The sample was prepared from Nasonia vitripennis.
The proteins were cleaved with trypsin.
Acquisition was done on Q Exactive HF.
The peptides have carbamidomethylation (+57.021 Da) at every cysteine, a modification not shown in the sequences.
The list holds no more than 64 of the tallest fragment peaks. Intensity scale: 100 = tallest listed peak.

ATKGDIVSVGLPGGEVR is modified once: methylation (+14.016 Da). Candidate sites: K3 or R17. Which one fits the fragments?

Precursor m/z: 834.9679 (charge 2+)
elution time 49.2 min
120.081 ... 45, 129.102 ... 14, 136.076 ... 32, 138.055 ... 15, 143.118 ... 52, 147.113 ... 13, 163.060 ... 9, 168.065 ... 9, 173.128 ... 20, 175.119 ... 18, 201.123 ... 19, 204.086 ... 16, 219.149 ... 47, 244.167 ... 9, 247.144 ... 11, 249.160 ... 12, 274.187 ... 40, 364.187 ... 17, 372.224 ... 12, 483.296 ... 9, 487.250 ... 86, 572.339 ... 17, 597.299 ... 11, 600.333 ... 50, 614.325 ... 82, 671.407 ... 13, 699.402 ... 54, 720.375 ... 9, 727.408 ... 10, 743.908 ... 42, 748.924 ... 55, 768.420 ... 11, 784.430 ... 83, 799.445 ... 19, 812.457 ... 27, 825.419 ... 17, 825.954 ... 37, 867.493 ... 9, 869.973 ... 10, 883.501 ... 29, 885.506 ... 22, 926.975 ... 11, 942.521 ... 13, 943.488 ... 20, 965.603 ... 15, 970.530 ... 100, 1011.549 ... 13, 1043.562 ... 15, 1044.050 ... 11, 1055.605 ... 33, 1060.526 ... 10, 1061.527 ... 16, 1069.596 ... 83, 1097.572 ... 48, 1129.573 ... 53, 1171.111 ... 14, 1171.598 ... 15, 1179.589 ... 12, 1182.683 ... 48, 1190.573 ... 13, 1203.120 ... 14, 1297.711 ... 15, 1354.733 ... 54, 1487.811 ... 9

Modification at K3 explains b5 at 487.250, y10 at 970.530 and y11 at 1069.596; modification at R17 does not. The location is K3: ATK[+14.0157]GDIVSVGLPGGEVR.

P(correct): 0.90
Peak annotations:
y1: 175.119
int(TK[+14.0157]): 244.167
y2: 274.187
b4: 372.224
b5: 487.250
a6: 572.339
y6-NH3: 597.299
b6: 600.333
y6: 614.325
a7: 671.407
b7: 699.402
y7: 727.408
y15^2: 748.924
b8-H2O: 768.420
y8: 784.430
y16^2: 799.445
precursor-H2O^2: 825.954
b9-H2O: 867.493
y9: 883.501
b9: 885.506
b10: 942.521
y10: 970.530
b11: 1055.605
y11: 1069.596
y12: 1182.683
y13: 1297.711
y14: 1354.733